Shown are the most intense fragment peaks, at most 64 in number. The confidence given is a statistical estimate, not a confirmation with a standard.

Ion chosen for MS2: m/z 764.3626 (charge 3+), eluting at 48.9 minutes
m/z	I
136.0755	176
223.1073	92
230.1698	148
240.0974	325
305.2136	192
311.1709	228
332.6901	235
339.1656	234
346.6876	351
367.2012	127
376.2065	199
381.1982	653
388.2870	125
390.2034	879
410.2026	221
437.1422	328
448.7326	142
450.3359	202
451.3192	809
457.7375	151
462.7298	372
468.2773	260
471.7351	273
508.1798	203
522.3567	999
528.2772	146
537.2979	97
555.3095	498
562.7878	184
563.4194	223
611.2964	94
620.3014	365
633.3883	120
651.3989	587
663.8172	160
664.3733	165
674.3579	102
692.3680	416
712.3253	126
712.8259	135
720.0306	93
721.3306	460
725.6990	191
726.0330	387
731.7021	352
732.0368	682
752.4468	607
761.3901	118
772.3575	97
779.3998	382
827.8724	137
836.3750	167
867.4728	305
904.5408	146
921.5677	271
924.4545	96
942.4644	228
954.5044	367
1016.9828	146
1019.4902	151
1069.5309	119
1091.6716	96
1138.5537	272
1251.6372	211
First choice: (tmtpro)-YSHSYLS(ph)DSDTEAK(tmtpro)
Conf.: 99%
Molecular formula: C84[13C]14H150N19[15N]4O37P | Mass error: +0.3 ppm | Matched intensity: 70% | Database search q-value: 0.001 | Residues the ladder does not order: none
Fragment assignments: 136.08 -> immonium Y; 305.21 -> intact tag; 346.69 -> b(3)++; 381.20 -> b(4)-H2O++; 390.20 -> b(4)++; 451.32 -> y(1); 462.73 -> b(5)-H2O++; 468.28 -> b(1); 471.74 -> b(5)++; 522.36 -> y(2); 528.28 -> b(6)++; 537.30 -> b(2)-H2O; 555.31 -> b(2); 562.79 -> b(7)-H3PO4++; 620.30 -> b(8)-H3PO4++; 633.39 -> y(3)-H2O; 651.40 -> y(3); 663.82 -> b(9)-H3PO4++; 664.37 -> a(3); 674.36 -> b(3)-H2O; 692.37 -> b(3); 721.33 -> b(10)-H3PO4++; 731.70 -> parent-H3PO4+++; 732.04 -> parent-H3PO4+++ iso1; 752.45 -> y(4); 761.39 -> b(4)-H2O; 779.40 -> b(4); 836.38 -> b(12)-H3PO4++; 867.47 -> y(5); 924.45 -> b(5)-H2O; 942.46 -> b(5); 954.50 -> y(6); 1069.53 -> y(7); 1138.55 -> y(8)-H3PO4; 1251.64 -> y(9)-H3PO4

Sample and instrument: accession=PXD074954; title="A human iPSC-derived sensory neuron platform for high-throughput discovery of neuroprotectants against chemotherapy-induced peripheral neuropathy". Organism of origin: Homo sapiens. Experimental condition: run type: fraction series; extract: Fe-NTA phosphopeptide enrichment; fraction: 4. Protease for the digest: trypsin. Instrument: Orbitrap Ascend (fragmentation by HCD).